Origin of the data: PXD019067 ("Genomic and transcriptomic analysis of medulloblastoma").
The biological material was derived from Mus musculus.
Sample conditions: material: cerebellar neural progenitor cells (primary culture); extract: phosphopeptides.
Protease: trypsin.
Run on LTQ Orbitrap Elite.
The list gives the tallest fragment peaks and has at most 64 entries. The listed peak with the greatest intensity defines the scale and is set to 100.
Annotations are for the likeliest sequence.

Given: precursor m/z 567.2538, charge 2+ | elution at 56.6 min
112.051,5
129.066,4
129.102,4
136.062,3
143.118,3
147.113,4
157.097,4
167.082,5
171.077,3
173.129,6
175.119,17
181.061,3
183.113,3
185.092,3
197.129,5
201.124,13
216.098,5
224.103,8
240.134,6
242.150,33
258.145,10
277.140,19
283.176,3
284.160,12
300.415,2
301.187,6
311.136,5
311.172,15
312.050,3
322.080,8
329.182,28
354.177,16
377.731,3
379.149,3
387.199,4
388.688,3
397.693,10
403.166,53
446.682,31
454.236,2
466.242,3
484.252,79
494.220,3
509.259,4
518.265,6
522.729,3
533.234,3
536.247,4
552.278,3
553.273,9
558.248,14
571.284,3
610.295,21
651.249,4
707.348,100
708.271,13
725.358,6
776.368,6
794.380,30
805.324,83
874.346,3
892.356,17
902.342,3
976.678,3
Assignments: 129.07 (b2) | 157.10 (SP-CO internal) | 167.08 (SP-H2O internal) | 173.13 (LS-CO internal) | 175.12 (y1) | 183.11 (LS-H2O internal) | 185.09 (SP internal) | 201.12 (LS internal) | 240.13 (GLS-H2O internal) | 242.15 (b3) | 258.15 (GLS internal) | 277.14 (y5-H3PO4 2+) | 301.19 (a4) | 311.17 (b4-H2O) | 322.08 (PGS(ph) internal) | 329.18 (b4) | 354.18 (y7-H3PO4 2+) | 387.20 (y3) | 397.69 (y8-H3PO4 2+) | 403.17 (y7 2+) | 446.68 (y8 2+) | 454.24 (y9-H3PO4 2+) | 466.24 (y4-H2O) | 484.25 (y4) | 494.22 (y9-H2O 2+) | 518.27 (parent-H3PO4 2+) | 522.73 (y10-H2O 2+) | 552.28 (b7-H3PO4) | 553.27 (y5-H3PO4) | 558.25 (parent-H2O 2+) | 610.30 (y6-H3PO4) | 651.25 (y5) | 707.35 (y7-H3PO4) | 708.27 (y6) | 794.38 (y8-H3PO4) | 805.32 (y7) | 874.35 (y8-H2O) | 892.36 (y8)
Top candidate: AGLSPGS(ph)PPDR 0.99
Molecular formula: C44H73N14O19P; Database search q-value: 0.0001